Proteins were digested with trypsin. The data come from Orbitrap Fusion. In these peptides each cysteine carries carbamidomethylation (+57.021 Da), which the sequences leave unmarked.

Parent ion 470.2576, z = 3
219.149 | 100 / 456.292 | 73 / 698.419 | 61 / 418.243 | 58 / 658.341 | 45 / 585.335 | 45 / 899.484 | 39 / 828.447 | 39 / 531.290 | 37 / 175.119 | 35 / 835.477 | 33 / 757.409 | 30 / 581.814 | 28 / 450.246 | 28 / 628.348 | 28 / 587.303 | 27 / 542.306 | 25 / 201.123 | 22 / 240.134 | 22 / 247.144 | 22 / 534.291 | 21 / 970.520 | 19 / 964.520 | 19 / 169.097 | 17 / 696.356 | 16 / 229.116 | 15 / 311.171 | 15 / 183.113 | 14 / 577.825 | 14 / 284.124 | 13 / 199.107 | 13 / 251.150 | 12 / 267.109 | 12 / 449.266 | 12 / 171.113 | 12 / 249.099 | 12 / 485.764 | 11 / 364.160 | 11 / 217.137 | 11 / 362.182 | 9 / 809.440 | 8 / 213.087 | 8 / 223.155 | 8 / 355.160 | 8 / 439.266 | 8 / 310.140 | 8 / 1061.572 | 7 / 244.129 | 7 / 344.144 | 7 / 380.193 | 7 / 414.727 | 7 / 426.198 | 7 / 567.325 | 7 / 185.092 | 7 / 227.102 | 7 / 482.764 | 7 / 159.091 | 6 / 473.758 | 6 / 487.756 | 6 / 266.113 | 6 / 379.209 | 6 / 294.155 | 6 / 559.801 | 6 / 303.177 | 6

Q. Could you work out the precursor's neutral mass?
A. 1407.751 Da. Working: subtract the proton mass 1.00728 from the m/z, then multiply by 3.

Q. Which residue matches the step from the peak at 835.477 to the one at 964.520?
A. The gap equals 129.043 and corresponds to glutamate (E), which has a residue mass of 129.043.

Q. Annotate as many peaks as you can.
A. 171.113 int(TP-CO), 175.119 y1, 183.113 int(VT-H2O), 199.107 int(TP), 201.123 int(VT), 219.149 a2, 223.155 int(HL-CO), 227.102 int(PE), 247.144 b2, 249.099 int(EH-H2O), 251.150 int(HL), 267.109 int(EH), 362.182 int(EHL-H2O), 364.160 int(PEH), 380.193 int(EHL), 418.243 y7²⁺, 439.266 y4-NH3, 456.292 y4, 473.758 y8-H2O²⁺, 482.764 y8²⁺, 531.290 y9²⁺, 567.325 y5-H2O, 581.814 y10²⁺, 585.335 y5, 698.419 y6, 835.477 y7, 964.520 y8, 1061.572 y9

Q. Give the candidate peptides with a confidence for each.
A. FVTPEHLEPLAR (99%)
Likely co-fragmented peptide: LDDPAAAVAHFQR/3 at m/z 470.91, with 229.116 b2, 303.177 y2, 344.144 b3, 450.246 y3, 587.303 y4, 658.341 y5, 757.409 y6, 828.447 y7, 899.484 y8, 970.520 y9